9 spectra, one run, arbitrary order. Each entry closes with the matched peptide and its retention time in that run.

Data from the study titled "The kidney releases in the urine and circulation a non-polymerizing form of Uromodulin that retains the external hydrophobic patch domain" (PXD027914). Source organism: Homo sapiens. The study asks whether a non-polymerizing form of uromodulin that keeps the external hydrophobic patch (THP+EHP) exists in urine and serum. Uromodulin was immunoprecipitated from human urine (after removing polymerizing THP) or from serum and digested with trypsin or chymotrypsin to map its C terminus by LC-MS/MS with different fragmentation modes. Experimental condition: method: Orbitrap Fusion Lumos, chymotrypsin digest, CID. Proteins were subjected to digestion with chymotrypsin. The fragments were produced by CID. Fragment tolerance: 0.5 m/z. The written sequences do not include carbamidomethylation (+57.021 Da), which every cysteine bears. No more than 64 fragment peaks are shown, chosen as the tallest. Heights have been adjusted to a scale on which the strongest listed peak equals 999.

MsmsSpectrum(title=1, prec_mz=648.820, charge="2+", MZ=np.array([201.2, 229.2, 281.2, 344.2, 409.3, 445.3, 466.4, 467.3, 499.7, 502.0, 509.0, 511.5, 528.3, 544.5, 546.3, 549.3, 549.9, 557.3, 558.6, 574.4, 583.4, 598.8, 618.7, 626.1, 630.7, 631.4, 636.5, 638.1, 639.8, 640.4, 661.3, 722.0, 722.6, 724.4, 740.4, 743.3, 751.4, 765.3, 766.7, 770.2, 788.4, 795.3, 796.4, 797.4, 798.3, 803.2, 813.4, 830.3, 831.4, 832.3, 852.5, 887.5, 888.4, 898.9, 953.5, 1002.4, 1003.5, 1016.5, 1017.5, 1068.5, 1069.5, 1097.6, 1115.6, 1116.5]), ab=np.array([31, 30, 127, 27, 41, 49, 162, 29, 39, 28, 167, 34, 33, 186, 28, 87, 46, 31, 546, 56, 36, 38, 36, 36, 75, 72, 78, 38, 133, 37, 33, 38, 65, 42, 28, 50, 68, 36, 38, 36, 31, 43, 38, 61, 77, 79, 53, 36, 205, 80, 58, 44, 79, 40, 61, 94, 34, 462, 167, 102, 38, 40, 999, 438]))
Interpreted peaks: {"y2 +VY": 281.2, "y3 +K": 409.3, "y4 +G": 466.4, "y6 +GL": 636.5, "y7 +D": 751.4, "y8 +T": 852.5, "y9 +T": 953.5, "y10 +D": 1068.5, "b2 +DL": 229.2, "b3 +D": 344.2, "b4 +T": 445.3, "b5 +T": 546.3, "b6 +D": 661.3, "b8 +GL": 831.4, "b9 +G": 888.4, "b10 +K": 1016.5, "b10(2+)": 509.0, "b11 +V": 1115.6, "b11(2+)": 558.6, "b5-18": 528.3, "b8-18": 813.4, "b11-18": 1097.6, "b11-18(2+)": 549.3, "a2": 201.2, "prec-18(2+)": 639.8, "y4 13C": 467.3, "b8 13C": 832.3, "b10 13C": 1017.5, "y10 13C": 1069.5, "b11 13C": 1116.5}
Best candidate: DLDTTDGLGKVY (high, 99%)
Elution time: 69.3 minutes

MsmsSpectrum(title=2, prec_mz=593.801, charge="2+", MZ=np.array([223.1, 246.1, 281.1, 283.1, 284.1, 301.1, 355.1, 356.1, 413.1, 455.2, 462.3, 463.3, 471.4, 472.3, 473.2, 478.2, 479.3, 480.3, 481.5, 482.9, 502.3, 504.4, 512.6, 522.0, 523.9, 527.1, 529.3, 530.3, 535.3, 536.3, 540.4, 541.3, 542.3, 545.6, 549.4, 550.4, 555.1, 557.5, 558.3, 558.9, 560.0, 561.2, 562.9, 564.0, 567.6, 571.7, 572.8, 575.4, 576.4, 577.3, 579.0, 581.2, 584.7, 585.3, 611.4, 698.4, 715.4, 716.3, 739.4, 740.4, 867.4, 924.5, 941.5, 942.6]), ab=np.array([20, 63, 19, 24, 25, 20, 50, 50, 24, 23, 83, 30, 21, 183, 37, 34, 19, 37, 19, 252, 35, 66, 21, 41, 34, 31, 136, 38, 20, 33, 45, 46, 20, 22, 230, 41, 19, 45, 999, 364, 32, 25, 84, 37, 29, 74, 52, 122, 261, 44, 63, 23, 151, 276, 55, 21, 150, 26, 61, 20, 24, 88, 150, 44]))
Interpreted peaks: {"y4": 472.3, "b7": 715.4, "b10(2+) +PER": 549.4, "y5-17": 611.4, "y6-17": 739.4, "y7-17": 867.4, "b5-18": 413.1, "b7-17": 698.4, "y8-18(2+) or b9-18(2+)": 462.3, "y8-17 or b9-17": 924.5, "y8 or b9": 941.5, "prec-18(2+)": 584.7, "y4 13C": 473.2, "b7 13C": 716.3, "y6-17 13C": 740.4}
Best candidate: SGTGQQRPERA (high, 99%)
Elution time: 1.8 minutes

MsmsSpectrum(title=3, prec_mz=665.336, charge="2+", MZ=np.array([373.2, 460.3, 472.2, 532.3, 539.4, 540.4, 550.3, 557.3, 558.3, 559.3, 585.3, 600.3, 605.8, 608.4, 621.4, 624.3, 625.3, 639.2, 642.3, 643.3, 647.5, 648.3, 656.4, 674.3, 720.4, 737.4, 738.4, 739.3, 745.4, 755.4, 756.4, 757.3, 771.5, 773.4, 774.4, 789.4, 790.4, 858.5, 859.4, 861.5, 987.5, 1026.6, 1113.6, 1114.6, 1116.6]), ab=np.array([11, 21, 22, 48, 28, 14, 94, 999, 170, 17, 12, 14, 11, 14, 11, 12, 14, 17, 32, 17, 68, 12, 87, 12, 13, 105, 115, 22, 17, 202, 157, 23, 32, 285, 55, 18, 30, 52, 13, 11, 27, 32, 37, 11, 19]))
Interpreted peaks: {"y4": 460.3, "y5 +P": 557.3, "y7 +TI": 771.5, "y8 +S": 858.5, "y9 +E": 987.5, "b4": 472.2, "b7 +STI": 773.4, "b9 +PR": 1026.6, "b10 +S": 1113.6, "y5-18": 539.4, "b6-18": 642.3, "b7-18": 755.4, "prec-18(2+)": 656.4, "y5 13C": 558.3, "b7 13C": 774.4, "y8 13C": 859.4, "b10 13C": 1114.6}
Best candidate: VNEESTIPRSPT (high, 99%)
Elution time: 26.4 minutes

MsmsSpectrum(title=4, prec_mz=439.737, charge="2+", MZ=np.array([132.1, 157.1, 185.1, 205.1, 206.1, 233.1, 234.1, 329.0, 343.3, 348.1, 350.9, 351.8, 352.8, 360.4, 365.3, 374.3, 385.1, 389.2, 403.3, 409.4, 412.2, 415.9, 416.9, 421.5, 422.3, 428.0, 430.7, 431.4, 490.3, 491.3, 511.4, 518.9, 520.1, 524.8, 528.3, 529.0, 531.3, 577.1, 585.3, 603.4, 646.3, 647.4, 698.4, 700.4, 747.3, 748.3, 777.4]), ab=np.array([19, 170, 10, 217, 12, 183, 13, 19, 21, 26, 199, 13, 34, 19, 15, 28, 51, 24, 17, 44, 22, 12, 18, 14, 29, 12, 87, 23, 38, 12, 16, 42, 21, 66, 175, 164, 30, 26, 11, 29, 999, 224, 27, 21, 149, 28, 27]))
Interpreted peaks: {"y1 +L": 132.1, "y5": 531.3, "y6 +D": 646.3, "y7 +M": 777.4, "y7(2+)": 389.2, "b2 +TM": 233.1, "b3 +D": 348.1, "b7": 747.3, "a2": 205.1, "prec-18(2+)": 430.7, "y6 13C": 647.4, "b7 13C": 748.3}
Best candidate: TMDKTGLL (high, 99%)
Elution time: 34.6 minutes

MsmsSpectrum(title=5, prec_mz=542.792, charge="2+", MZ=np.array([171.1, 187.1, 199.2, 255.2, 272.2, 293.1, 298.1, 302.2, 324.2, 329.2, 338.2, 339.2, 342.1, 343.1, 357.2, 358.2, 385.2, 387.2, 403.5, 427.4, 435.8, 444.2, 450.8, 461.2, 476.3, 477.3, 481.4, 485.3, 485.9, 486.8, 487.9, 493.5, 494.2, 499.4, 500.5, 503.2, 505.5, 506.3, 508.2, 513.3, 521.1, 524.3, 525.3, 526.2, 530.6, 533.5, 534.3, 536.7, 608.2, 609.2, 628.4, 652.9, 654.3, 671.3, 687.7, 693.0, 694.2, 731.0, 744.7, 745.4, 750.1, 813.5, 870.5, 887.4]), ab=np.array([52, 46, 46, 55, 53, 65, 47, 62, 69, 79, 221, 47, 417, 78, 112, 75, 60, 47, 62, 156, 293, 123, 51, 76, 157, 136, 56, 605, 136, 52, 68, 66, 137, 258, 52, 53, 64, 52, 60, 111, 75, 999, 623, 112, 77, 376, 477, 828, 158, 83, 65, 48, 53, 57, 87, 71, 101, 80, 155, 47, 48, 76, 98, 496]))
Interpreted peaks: {"y3 +IRP": 385.2, "y4 +K": 513.3, "y5 +D": 628.4, "y8 +GGQ": 870.5, "y8(2+)": 435.8, "b4": 329.2, "a2": 187.1, "y9-18(2+) or b9-18(2+)": 476.3, "y9(2+) or b9(2+)": 485.3, "prec-18(2+)": 533.5}
Best candidate: DVGGQDKIRP (high, 99%)
Elution time: 20.4 minutes

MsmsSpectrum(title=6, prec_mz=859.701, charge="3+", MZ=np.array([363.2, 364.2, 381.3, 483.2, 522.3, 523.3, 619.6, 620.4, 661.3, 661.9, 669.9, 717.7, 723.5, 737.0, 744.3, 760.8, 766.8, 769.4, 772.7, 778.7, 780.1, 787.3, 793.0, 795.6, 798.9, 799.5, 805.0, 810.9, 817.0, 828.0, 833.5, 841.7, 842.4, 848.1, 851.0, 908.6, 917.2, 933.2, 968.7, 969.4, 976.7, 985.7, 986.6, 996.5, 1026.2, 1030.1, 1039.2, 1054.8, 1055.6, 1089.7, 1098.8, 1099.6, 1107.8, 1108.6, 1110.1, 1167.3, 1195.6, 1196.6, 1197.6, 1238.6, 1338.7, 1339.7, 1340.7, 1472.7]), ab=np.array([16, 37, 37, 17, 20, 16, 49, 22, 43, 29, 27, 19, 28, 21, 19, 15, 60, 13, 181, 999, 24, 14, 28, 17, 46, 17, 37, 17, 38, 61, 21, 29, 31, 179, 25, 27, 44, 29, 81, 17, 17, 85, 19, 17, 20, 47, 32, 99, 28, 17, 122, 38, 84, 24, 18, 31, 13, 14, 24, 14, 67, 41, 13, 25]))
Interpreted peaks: {"y3 +PTF": 364.2, "y11(2+)": 661.3, "y14(2+) +KTD": 833.5, "y16(2+) +AQ": 933.2, "y17(2+) +A": 968.7, "y18(2+) +D": 1026.2, "y19(2+) +G": 1054.8, "y21(2+) +PQ": 1167.3, "y21(3+)": 778.7, "b19(2+)": 1039.2, "b20(2+) +H": 1107.8, "y7-17": 842.4, "b16-18(2+)": 851.0, "b20-18(2+)": 1098.8, "b22-18(2+)": 1197.6, "y21-18(3+) or y21-17(3+)": 772.7}
Best candidate: EDPQGDAAQKTDTSHHDQDHPTF (high, 99%)
Elution time: 21.8 minutes

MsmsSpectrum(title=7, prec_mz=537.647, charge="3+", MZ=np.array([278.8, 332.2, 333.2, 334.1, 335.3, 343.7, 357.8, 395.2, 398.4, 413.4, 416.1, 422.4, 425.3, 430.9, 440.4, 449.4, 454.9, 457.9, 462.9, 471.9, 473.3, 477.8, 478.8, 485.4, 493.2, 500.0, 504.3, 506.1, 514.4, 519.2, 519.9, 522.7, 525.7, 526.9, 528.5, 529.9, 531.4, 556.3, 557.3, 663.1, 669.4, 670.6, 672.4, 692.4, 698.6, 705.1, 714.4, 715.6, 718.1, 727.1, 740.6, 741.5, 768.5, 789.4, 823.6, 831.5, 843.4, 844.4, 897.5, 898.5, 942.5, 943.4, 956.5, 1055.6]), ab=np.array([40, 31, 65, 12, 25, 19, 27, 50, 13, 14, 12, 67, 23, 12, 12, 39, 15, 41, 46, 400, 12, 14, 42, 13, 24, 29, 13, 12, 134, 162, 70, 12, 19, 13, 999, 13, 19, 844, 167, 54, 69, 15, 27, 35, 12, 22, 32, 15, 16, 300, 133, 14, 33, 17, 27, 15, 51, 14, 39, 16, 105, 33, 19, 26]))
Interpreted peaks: {"y6": 556.3, "y6(2+)": 278.8, "y7 +L": 669.4, "y7(2+)": 335.3, "y8 +V": 768.5, "y9 +E": 897.5, "y9(2+)": 449.4, "y13(2+)": 663.1, "y15(2+) +GA": 727.1, "b8": 714.4, "b8(2+)": 357.8, "b9 +E": 843.4, "b9(2+)": 422.4, "b10 +V": 942.5, "b10(2+)": 471.9, "b11 +L": 1055.6, "b11(2+)": 528.5, "b15(2+)": 705.1, "b16(2+) +A": 740.6, "b10-18(2+)": 462.9, "b11-18(2+)": 519.2, "y6 13C": 557.3, "y7 13C": 670.6, "b8 13C": 715.6, "b9 13C": 844.4, "y9 13C": 898.5, "b10 13C": 943.4}
Best candidate: SAGATRAVEVLPKAGAL (high, 99%)
Elution time: 51.8 minutes

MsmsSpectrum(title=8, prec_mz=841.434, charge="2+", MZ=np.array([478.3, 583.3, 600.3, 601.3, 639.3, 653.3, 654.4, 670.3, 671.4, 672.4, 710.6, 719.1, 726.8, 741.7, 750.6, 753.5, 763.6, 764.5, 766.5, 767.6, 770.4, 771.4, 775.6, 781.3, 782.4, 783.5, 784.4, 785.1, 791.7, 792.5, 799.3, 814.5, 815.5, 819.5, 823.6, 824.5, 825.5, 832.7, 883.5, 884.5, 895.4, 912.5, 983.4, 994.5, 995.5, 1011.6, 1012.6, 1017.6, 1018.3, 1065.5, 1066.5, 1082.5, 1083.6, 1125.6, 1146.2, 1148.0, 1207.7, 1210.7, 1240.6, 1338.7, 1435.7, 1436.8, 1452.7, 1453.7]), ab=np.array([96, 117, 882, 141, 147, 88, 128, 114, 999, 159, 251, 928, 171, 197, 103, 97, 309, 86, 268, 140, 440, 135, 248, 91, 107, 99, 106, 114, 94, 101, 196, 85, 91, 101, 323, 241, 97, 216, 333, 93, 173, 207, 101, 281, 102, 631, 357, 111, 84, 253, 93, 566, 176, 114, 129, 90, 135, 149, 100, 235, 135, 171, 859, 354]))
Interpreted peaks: {"y5": 600.3, "y6 +A": 671.4, "y7 +V": 770.4, "y8 +L": 883.5, "y9 +E": 1012.6, "y10 +L": 1125.6, "y11 +D": 1240.6, "y13 +PV": 1436.8, "y13(2+)": 719.1, "y14(2+) +M": 784.4, "b6": 670.3, "b7 +E": 799.3, "b8 +L": 912.5, "b9 +V": 1011.6, "b10 +A": 1082.5, "b11 +K": 1210.7, "b12 +Q": 1338.7, "b13 +N": 1452.7, "y5-17": 583.3, "y6-17": 654.4, "b6-17": 653.3, "b7-18": 781.3, "b7-17": 782.4, "b8-17": 895.4, "b10-17": 1065.5, "b13-17": 1435.7, "b14(2+) or y14-18(2+)": 775.6, "b9-17 or y9-18": 994.5, "prec-18(2+)": 832.7, "y5 13C": 601.3, "y6 13C": 672.4, "y7 13C": 771.4, "y8 13C": 884.5, "b10-17 13C": 1066.5, "b10 13C": 1083.6, "b13 13C": 1453.7}
Best candidate: NMPVDLELVAKQNPN (high, 99%)
Elution time: 82.2 minutes

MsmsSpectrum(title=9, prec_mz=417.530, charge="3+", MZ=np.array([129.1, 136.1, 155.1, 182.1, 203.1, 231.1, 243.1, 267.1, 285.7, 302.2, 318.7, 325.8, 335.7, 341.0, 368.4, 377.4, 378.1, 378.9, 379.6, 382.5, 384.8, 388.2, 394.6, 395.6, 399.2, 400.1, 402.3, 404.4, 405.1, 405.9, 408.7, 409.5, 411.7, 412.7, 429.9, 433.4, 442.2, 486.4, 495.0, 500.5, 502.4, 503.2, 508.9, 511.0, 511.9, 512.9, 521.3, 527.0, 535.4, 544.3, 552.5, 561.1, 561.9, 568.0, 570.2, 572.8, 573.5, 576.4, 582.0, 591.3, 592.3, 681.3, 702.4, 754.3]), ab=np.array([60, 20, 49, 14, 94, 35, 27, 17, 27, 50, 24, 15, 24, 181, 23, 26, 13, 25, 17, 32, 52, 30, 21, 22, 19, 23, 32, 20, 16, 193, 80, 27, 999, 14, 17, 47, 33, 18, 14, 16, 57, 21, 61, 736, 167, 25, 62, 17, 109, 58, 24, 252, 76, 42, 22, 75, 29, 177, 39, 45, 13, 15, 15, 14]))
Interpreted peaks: {"y4": 570.2, "y7(2+) +EAL": 442.2, "y8(2+) +H": 511.0, "y9(2+) +M": 576.4, "b2 +VM": 231.1, "b9(2+)": 535.4, "a2": 203.1, "y8(3+) or b6(2+)": 341.0, "prec-18(3+)": 411.7}
Best candidate: VMHEALHNHY (high, 99%)
Elution time: 18.5 minutes